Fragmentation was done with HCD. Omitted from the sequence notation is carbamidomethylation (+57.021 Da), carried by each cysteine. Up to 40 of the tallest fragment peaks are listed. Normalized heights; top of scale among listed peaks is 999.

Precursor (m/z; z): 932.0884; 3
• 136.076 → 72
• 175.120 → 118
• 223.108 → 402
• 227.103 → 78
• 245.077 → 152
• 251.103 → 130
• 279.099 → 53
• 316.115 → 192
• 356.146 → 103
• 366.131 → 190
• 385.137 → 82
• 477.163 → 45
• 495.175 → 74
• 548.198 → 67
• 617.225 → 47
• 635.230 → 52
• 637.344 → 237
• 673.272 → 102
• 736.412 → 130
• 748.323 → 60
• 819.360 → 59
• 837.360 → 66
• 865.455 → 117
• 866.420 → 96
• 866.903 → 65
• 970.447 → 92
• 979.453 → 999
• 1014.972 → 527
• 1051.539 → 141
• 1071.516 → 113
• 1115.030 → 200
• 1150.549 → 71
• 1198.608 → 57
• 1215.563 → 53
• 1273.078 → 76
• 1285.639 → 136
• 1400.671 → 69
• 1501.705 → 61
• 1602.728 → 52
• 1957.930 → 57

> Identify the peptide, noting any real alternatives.
SYDEASLAPEETTDSFWEVGNYKR
Certainty: 99%
Runners-up: none

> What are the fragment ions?
mz,ion
175.120,y1
637.344,y5
736.412,y6
865.455,y7
1051.539,y8
1198.608,y9
1285.639,y10
1400.671,y11
1501.705,y12
979.453,y16 2+
1014.972,y17 2+
1071.516,y18 2+
1115.030,y19 2+
1150.549,y20 2+
251.103,b2
366.131,b3
495.175,b4
837.360,b8
970.447,y16-H2O 2+
477.163,b4-H2O
548.198,b5-H2O
635.230,b6-H2O
748.323,b7-H2O
819.360,b8-H2O
223.108,a2
227.103,int. PE
245.077,int. DE
279.099,int. YD
316.115,int. DEA
356.146,int. PEE
673.272,int. PEETTD
136.076,imm. Y

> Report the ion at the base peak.
m/z 979.453 corresponds to y16 2+, i.e. the last 16 residues (PEETTDSFWEVGNYKR), charge 2+.